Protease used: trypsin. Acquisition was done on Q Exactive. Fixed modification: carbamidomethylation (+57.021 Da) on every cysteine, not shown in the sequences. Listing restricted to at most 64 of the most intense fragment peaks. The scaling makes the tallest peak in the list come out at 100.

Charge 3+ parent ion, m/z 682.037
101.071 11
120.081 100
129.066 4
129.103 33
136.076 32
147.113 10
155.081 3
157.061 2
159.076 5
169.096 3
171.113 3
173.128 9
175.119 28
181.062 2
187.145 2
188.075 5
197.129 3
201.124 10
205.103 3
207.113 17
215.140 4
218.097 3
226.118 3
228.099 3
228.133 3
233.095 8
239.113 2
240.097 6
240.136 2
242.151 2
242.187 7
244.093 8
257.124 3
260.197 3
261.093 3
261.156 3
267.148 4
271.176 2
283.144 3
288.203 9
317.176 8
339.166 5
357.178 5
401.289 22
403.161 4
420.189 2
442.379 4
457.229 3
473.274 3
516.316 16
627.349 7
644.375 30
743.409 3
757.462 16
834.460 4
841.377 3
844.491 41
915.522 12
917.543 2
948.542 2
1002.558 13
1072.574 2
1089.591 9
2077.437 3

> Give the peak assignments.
{"y1": 175.119, "y2": 288.203, "y3": 401.289, "y4": 516.316, "y5": 644.375, "y6": 757.462, "y7": 844.491, "y8": 915.522, "y9": 1002.558, "y10": 1089.591, "b2": 242.187, "y2-NH3": 271.176, "y5-NH3": 627.349, "y10-NH3": 1072.574, "internal-SA": 159.076, "internal-SL-CO": 173.128, "internal-SL": 201.124, "internal-LQ": 242.151, "internal-QD": 244.093, "internal-QQ": 257.124, "internal-LQD": 357.178, "internal-QQY": 420.189, "imm Q": 101.071, "imm F": 120.081, "imm Y": 136.076}

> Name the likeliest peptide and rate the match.
1. LKQQYFFSSASLQDILR - confident